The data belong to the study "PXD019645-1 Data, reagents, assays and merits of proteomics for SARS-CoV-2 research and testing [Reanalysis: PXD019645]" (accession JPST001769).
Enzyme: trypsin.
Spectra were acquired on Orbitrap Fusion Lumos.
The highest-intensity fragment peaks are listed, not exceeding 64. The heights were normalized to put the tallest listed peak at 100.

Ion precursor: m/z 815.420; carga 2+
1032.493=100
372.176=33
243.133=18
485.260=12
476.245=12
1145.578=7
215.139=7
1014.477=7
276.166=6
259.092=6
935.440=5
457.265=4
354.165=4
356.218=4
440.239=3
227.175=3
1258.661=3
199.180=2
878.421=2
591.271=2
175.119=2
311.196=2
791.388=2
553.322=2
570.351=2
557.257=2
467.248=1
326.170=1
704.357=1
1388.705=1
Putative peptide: IEELLPGSSIDAETR (0.99)
Mods: none | Chemical formula: C69H116N18O27 | Theoretical neutral mass: 1628.8257 Da | Measured neutral mass: 1628.825 Da | Residues the ladder does not order: I1-E2, A12-E13
Annotation:
175.119: y1
199.180: int(LL-CO)
215.139: a2
227.175: int(LL)
243.133: b2
259.092: int(EE)
276.166: y2
354.165: b3-H2O
356.218: int(ELL)
372.176: b3
457.265: a4
467.248: b4-H2O
476.245: y4
485.260: b4
557.257: int(PGSSID)
591.271: y5
704.357: y6
791.388: y7
878.421: y8
935.440: y9
1014.477: y10-H2O
1032.493: y10
1145.578: y11
1258.661: y12